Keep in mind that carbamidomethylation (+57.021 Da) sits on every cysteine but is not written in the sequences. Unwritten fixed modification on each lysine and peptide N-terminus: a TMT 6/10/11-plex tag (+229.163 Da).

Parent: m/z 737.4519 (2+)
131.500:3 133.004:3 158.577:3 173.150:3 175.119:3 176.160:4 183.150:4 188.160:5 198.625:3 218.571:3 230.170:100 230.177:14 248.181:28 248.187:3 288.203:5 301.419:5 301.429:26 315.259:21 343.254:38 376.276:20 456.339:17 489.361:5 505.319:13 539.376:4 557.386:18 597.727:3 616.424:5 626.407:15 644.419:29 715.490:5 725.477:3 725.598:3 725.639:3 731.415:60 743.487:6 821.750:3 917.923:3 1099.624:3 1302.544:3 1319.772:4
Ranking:
* LLTSVPEEK	0.99
Modifications: only the fixed ones; Calculated monoisotopic mass: 1472.8856 Da; Precursor error: +2.5 ppm; Intensity explained: 71%; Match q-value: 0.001; Organism: Mus musculus; Order not fixed by the main ion series: P6-E7
Peaks accounted for: {"whole tag": 230.170, "a1": 315.259, "b1": 343.254, "y1": 376.276, "b2": 456.339, "y2": 505.319, "b3-H2O": 539.376, "b3": 557.386, "a4": 616.424, "b4-H2O": 626.407, "b4": 644.419, "a5": 715.490, "b5-H2O": 725.477, "y4": 731.415, "b5": 743.487}

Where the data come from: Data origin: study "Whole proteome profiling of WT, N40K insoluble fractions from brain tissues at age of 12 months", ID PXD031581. The sample analysed here came from Mus musculus. Conditions of this sample: run type: fraction series; material: hippocampus; time: 12 months of age; extract: RIPA-insoluble fraction (8 M urea, 2% SDS); tmt mix: wild type and N40K transgenic; fraction: 15. Peptides were generated by digestion with trypsin. Instrument and fragmentation method: Q Exactive HF, HCD.